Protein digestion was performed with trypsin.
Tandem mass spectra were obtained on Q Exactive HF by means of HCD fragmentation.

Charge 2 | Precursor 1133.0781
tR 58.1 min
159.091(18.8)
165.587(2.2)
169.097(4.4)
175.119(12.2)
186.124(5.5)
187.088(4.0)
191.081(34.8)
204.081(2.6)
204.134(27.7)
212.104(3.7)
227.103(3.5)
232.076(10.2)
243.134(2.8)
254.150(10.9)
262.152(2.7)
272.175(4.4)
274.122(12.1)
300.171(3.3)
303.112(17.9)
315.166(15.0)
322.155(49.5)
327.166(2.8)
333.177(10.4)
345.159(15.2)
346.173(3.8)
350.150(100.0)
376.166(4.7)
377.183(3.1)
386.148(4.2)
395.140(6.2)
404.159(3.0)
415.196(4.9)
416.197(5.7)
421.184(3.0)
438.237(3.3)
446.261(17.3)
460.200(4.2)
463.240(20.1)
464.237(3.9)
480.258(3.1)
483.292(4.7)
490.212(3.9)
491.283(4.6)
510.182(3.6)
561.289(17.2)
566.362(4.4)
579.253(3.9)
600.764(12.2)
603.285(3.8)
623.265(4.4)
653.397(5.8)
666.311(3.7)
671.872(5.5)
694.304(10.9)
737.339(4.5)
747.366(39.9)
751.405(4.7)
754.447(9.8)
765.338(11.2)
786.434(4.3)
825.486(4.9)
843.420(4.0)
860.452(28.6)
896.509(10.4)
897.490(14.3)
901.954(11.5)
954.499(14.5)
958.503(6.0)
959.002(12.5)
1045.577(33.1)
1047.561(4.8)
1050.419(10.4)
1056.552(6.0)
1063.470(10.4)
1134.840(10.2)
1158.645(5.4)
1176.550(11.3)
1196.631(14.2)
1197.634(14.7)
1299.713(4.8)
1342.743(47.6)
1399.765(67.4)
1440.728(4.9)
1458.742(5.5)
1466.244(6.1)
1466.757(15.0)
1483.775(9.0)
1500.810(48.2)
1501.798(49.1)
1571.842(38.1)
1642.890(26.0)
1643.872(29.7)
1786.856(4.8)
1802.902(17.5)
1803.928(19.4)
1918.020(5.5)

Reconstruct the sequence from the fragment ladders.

Precursor m/z 1133.0781 at 2+ works out to 2264.142 Da neutral mass.

y ladder, starting at 19.018 for water plus a proton, read from the C-terminus:
y2 204.134: +185.116 = possibly G + K (order not shown)
y3 333.177: +129.043 = E
y4 446.261: +113.084 = L/I
y5 561.289: +115.028 = D
y6 747.366: +186.077 = W
y7 860.452: +113.086 = L/I
y8 1045.577: +185.125 = K(+57.02)
y9 1158.645: +113.068 = L/I
y11 1342.743: +184.098 = possibly P + S (order not shown)
y12 1399.765: +57.022 = G
y13 1500.810: +101.045 = T
y14 1571.842: +71.032 = A
y15 1642.890: +71.048 = A
y16 1802.902: +160.012 = C(+57.02)
The whole peptide (MH+) lies 462.25 above the last y ion, matching a stretch of undetermined residues

Series: b; read from: N-terminus; start: a proton (1.007):
b2 350.150: +349.143 = possibly W + Y (order not shown)
b3 463.240: +113.090 = L/I
b4 623.265: +160.025 = C(+57.02)
b5 694.304: +71.039 = A
b6 765.338: +71.034 = A

These steps get as far as [349.143]LC(+57.02)AATG[184.098]LK(+57.02)LWDLE[185.116], leaving the gaps open. Read L as L or I.

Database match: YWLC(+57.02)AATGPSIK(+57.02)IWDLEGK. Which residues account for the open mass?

349.143 = YW (calculated 349.143)
184.098 = PS (calculated 184.085)
185.116 = GK (calculated 185.116)
Whole peptide: calculated 2264.130 Da, measured 2264.142.

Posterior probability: 0.90
Peak labels: 204.13 y2; 333.18 y3; 446.26 y4; 561.29 y5; 747.37 y6; 860.45 y7; 1045.58 y8; 1158.65 y9; 1342.74 y11; 671.87 y11^2; 1399.77 y12; 1500.81 y13; 1571.84 y14; 786.43 y14^2; 1642.89 y15; 1802.90 y16; 901.95 y16^2; 958.50 y17^2; 350.15 b2; 463.24 b3; 623.27 b4; 694.30 b5; 765.34 b6; 186.12 y2-H2O; 315.17 y3-H2O; 843.42 y7-NH3; 1483.78 y13-NH3; 322.16 a2; 666.31 a5; 204.08 int(C(+57.02)A-CO); 232.08 int(C(+57.02)A); 243.13 int(LE); 272.18 int(WL-CO); 274.12 int(LC(+57.02)); 300.17 int(WL); 303.11 int(C(+57.02)AA); 327.17 int(ATGP); 345.16 int(LC(+57.02)A); 404.16 int(C(+57.02)AAT); 415.20 int(IWD); 416.20 int(LC(+57.02)AA); 460.20 int(WLC(+57.02)); 483.29 int(PSIK(+57.02)); 159.09 W immonium; 959.00 y17^2 isotope